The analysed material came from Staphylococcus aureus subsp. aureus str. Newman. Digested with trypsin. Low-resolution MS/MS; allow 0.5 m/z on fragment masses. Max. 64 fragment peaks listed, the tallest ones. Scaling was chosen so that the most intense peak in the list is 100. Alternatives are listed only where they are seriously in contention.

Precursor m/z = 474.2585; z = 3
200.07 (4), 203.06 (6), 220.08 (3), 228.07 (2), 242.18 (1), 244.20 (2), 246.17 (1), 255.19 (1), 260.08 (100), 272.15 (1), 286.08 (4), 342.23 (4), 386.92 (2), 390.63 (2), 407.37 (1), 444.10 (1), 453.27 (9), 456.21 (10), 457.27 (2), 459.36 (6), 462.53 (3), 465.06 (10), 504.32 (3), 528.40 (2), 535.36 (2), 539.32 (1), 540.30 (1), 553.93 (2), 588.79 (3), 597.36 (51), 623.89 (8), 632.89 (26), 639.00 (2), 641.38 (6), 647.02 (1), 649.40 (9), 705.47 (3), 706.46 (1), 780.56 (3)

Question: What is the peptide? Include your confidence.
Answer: [Carbamidomethyl]-VASVNIMNYKPK (0.85)

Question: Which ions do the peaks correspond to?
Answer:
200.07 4 ?
203.06 6 ?
220.08 3 ?
228.07 2 b2
242.18 1 ?
244.20 2 ?
246.17 1 ?
255.19 1 ?
260.08 100 ?
272.15 1 ?
286.08 4 ?
342.23 4 ?
386.92 2 ?
390.63 2 ?
407.37 1 ?
444.10 1 ?
453.27 9 ?
456.21 10 ?
457.27 2 ?
459.36 6 ?
462.53 3 ?
465.06 10 ?
504.32 3 y8++
528.40 2 b5
535.36 2 y4
539.32 1 ?
540.30 1 ?
553.93 2 y9++
588.79 3 ?
597.36 51 y10++
623.89 8 y11-H2O++
632.89 26 y11++
639.00 2 ?
641.38 6 b6
647.02 1 ?
649.40 9 y5
705.47 3 ?
706.46 1 ?
780.56 3 y6

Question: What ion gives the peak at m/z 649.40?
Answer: The signal at m/z 649.40 corresponds to y5, namely the last 5 residues (NYKPK), charge 1+.

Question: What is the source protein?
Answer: Large ribosomal subunit protein uL23 (rplW, A6QJ90), residues 50 to 61.

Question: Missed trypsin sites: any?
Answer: Zero.